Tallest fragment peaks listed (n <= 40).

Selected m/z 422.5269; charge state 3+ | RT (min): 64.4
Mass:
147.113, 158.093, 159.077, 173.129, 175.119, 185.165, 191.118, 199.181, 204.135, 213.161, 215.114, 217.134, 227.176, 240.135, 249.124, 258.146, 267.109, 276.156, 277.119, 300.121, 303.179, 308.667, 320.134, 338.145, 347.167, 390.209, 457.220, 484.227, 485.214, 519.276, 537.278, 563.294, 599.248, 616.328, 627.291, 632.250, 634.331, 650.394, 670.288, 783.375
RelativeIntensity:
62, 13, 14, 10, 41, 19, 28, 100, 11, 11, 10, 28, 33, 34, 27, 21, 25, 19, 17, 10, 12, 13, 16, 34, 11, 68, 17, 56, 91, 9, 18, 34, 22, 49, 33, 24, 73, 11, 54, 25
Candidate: HEAFM[+15.9949]PFSAGR
P(correct): 0.90
Competing matches: none found
PTMs: oxidation on M5
Explained intensity: 39%
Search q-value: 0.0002
Stretches of unproven order: H1-E2, A9-G10
Ion assignments:
175.119  y1 +R
303.179  y3 +AG
390.209  y4 +S
537.278  y5 +F
634.331  y6 +P
267.109  b2 +HE
338.145  b3 +A
485.214  b4 +F
632.250  b5 +M[+15.9949]
158.093  y1-NH3
215.114  y2-NH3
308.667  y6-H2O++
320.134  b3-H2O
457.220  a4
159.077  internal SA

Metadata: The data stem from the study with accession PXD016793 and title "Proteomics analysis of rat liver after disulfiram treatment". Organism: Rattus norvegicus. Sample details: strain: Sprague-Dawley; material: liver; treatment: none (standard diet alone); dose: 0 mg/kg body weight; medium: standard diet; time: 12 weeks. Proteolytic enzyme: trypsin. MS instrument: Q Exactive | fragmentation: HCD.